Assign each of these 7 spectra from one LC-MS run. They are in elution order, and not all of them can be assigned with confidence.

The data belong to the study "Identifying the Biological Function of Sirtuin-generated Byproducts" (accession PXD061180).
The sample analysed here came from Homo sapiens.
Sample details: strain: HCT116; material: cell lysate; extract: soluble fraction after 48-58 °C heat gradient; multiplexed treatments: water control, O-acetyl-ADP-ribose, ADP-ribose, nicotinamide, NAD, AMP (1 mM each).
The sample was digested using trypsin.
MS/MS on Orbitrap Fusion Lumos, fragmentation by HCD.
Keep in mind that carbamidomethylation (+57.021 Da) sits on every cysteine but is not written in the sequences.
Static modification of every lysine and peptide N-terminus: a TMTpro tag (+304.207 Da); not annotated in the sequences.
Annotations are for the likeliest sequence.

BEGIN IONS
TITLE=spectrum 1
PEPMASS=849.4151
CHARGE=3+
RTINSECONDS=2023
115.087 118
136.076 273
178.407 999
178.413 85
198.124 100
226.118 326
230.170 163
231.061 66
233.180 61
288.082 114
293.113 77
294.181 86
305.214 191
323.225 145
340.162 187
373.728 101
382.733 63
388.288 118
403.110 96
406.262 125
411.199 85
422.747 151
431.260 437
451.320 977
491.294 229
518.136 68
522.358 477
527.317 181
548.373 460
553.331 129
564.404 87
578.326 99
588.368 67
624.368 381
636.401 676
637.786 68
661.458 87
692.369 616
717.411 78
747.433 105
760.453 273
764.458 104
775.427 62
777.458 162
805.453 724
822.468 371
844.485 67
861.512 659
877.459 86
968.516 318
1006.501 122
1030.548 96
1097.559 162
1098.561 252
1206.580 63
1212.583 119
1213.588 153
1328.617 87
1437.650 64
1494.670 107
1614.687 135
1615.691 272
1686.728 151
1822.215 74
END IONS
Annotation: y1 (451.320); y2 (522.358); y3 (636.401); y4 (764.458); y4^2+ (382.733); y5 (861.512); y5^2+ (431.260); b1 (491.294); b2 (578.326); b3 (692.369); b4 (805.453); b5 (968.516); b6 (1097.559); b7 (1212.583); b11 (1614.687); y4-NH3 (747.433); y5-NH3 (844.485); y5-NH3^2+ (422.747); y7-NH3 (1030.548); a4 (777.458); int PQ-CO (198.124); int PQ (226.118); int DN[+0.9840] (231.061); int DN[+0.9840]G (288.082); int YE (293.113); int PQN (340.162); int DN[+0.9840]GD (403.110); int APQN (411.199); imm Y (136.076); whole tag (305.214); b7 isotope (1213.588)
Putative peptide: WSNIYEDN[+0.9840]GDDAPQNAK
Assignment confidence: 90%

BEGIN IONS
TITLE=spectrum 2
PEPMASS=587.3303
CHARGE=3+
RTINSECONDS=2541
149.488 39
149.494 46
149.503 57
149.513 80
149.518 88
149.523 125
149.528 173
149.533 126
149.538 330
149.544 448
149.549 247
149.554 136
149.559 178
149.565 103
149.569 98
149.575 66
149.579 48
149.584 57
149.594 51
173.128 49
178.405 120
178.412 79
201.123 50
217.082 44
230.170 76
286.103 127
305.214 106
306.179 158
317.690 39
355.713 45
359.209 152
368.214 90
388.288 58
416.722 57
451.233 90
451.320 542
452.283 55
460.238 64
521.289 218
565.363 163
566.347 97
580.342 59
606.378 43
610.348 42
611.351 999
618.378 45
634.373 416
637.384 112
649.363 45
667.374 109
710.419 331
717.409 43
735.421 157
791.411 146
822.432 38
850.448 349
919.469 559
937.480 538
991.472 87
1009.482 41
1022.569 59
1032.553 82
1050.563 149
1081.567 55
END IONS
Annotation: y1 (451.320); y2 (611.351); y2^2+ (306.179); y3 (710.419); y3^2+ (355.713); b2 (521.289); b3 (634.373); b4 (735.421); b5 (850.448); b6 (937.480); b7 (1050.563); b4-H2O (717.409); b6-H2O (919.469); b7-H2O (1032.553); a3 (606.378); a7 (1022.569); int SL-CO (173.128); int SL (201.123); int TD (217.082); whole tag (305.214)
Putative peptide: S[+27.9949]TLTDSLVCK
Assignment confidence: 60%
Runners-up: ST[+27.9949]LTDSLVCK 30%
Positional isomers that this scan does not fully resolve.

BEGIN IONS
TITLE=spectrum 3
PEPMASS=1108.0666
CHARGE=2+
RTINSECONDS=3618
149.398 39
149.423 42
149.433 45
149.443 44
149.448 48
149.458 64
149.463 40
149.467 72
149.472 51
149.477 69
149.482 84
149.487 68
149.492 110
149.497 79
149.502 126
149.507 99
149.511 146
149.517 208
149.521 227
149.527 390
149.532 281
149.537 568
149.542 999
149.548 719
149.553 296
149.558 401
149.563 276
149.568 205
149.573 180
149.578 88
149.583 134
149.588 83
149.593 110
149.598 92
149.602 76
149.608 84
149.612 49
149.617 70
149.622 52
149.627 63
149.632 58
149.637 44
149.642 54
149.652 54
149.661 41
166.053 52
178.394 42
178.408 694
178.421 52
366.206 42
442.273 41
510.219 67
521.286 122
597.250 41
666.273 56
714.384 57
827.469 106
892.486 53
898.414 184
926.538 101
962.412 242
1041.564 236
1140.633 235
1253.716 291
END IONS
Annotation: y1 (166.053); y9 (962.412); b1 (442.273); b4 (714.384); b5 (827.469); b6 (926.538); b7 (1041.564); b8 (1140.633); b9 (1253.716); y9-CH4SO (898.414)
Putative peptide: HSNALVDVLPPEADSSIM[+15.9949]
Assignment confidence: 85%
Runners-up: something unlisted 15%

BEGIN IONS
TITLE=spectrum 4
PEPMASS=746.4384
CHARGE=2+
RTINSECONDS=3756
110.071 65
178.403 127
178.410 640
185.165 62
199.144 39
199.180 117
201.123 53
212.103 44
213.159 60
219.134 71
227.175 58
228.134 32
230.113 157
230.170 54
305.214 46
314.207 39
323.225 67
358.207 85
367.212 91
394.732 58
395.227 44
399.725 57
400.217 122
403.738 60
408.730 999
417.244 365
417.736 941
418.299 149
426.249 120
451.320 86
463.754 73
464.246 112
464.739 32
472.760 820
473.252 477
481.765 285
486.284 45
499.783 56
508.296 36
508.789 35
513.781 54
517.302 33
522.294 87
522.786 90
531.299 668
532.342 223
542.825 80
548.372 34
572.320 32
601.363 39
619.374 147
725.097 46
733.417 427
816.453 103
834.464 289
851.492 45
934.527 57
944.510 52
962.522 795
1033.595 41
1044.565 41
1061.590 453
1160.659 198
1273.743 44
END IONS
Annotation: y2 (219.134); b1 (418.299); b2 (532.342); b3 (619.374); b4 (733.417); b5 (834.464); b6 (962.522); b7 (1061.590); b8 (1160.659); b9 (1273.743); y2-H2O (201.123); y3-H2O (314.207); b3-H2O (601.363); b5-H2O (816.453); b6-H2O (944.510); b7-NH3 (1044.565); a6 (934.527); a7 (1033.595); whole tag (305.214)
Putative peptide: LNSNTQVVLLS
Assignment confidence: 99%

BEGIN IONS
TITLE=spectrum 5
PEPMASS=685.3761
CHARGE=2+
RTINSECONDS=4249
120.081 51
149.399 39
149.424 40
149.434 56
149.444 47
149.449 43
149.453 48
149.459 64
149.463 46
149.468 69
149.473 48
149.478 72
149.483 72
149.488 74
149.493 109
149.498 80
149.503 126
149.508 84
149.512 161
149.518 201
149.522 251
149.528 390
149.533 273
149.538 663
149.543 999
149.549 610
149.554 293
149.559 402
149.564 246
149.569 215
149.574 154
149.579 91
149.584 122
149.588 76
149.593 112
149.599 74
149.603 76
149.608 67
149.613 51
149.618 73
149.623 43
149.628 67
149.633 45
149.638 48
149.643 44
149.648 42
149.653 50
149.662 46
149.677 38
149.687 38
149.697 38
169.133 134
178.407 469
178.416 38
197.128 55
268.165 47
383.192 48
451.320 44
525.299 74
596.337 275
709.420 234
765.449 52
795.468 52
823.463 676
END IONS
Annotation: none made
Putative peptide: not identified

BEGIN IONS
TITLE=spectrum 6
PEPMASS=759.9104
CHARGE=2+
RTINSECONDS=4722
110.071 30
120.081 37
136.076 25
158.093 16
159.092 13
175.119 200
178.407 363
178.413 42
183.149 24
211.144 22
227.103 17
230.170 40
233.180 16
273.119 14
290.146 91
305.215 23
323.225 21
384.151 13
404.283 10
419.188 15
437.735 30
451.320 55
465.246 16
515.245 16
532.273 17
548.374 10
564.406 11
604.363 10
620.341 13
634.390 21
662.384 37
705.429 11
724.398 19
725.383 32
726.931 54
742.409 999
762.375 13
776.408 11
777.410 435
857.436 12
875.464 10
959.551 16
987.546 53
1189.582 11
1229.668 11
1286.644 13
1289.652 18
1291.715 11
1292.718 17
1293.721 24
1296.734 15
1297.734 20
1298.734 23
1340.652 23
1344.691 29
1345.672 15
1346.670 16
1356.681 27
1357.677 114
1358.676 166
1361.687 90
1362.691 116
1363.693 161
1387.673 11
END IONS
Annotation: y1 (175.119); y2 (290.146); y3 (419.188); y4 (532.273); y6 (742.409); y7 (857.436); b3 (662.384); b4 (777.410); b6 (987.546); b8 (1229.668); b9 (1344.691); y1-NH3 (158.093); y2-NH3 (273.119); y4-NH3 (515.245); y6-H2O (724.398); y6-NH3 (725.383); a3 (634.390); a6 (959.551); int PI-CO (183.149); int PI (211.144); imm F (120.081); whole tag (305.215)
Putative peptide: D[-18.0106]LFDPIIEDR
Assignment confidence: 85%
Runners-up: something unlisted 15%

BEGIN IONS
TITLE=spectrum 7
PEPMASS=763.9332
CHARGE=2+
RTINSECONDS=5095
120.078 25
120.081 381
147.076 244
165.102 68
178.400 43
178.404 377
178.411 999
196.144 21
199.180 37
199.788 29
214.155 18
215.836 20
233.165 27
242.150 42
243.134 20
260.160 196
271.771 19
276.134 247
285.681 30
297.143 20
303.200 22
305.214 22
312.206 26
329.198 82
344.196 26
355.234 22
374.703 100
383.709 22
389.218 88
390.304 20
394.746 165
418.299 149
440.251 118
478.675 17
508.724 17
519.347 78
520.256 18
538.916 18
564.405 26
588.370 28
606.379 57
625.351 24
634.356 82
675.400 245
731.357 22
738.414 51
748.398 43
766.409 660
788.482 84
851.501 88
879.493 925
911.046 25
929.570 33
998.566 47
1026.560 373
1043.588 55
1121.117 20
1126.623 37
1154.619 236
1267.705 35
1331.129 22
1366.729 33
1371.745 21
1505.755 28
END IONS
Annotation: y1 (147.076); y2 (260.160); b1 (418.299); b2 (519.347); b3 (606.379); b4 (766.409); b5 (879.493); b6 (1026.560); b7 (1154.619); b8 (1267.705); y2-H2O (242.150); y2-NH3 (243.134); y3-H2O (355.234); b3-H2O (588.370); b4-H2O (748.398); a1 (390.304); a4 (738.414); a5 (851.501); a6 (998.566); a7 (1126.623); int FQ (276.134); int IFQ (389.218); imm F (120.081); whole tag (305.214)
Putative peptide: ITSCIFQLLQ
Assignment confidence: 99%